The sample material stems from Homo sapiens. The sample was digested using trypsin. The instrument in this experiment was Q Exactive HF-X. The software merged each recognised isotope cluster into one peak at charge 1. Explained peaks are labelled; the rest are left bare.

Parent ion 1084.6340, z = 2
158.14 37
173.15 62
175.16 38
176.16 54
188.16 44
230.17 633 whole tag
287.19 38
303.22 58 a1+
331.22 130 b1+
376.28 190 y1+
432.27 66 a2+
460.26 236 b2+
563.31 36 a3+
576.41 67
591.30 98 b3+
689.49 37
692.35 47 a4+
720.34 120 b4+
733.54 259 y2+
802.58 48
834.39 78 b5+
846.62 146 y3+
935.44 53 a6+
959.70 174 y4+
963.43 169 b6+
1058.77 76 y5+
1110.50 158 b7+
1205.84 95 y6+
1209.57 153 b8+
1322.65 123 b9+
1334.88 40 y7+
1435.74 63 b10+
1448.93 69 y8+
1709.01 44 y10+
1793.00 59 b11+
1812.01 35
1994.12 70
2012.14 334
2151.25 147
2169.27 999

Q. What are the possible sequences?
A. [+229.1629]-TEMENEFVLIK[+229.1629]K[+229.1629]
Est. probability: 99%